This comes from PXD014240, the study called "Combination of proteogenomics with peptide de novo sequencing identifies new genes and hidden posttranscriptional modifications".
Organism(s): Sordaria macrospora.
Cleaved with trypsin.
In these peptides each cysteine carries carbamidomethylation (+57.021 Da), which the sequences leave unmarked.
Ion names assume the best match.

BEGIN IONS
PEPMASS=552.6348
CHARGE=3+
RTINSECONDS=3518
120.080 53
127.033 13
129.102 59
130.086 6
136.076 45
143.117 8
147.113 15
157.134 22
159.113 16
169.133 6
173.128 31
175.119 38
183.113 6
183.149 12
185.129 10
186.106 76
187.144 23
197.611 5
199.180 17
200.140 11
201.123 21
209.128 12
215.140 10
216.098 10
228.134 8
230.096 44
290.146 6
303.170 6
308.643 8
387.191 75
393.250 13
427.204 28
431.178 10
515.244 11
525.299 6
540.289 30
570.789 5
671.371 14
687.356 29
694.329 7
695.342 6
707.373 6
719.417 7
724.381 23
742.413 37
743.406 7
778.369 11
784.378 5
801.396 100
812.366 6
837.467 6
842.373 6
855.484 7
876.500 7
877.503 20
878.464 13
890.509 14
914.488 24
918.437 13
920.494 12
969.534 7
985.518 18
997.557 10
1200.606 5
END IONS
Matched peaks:
175.119,y1 +R
290.146,y2 +D
427.204,y3 +H
540.289,y4 +L
687.356,y5 +F
801.396,y6 +N
914.488,y7 +I
985.518,y8 +A
1200.606,y10 +SQ
671.371,b6
742.413,b7 +A
855.484,b8 +I
969.534,b9 +N
784.378,y6-NH3
525.299,b5-H2O
120.080,imm(F)
Top candidate: KVDLSQAINFLHDR
Chance of being right: 0.99
Chemical formula: C73H118N22O22
Calculated monoisotopic mass: 1654.8791 Da
Share of listed intensity explained: 34%
Bonds covered: 9 of 13
Source protein: Small-subunit processome Utp12 domain-containing protein (SMACR_00433, A0A8S8ZPH3)
Species: Sordaria macrospora
Observed mass: 1654.883 Da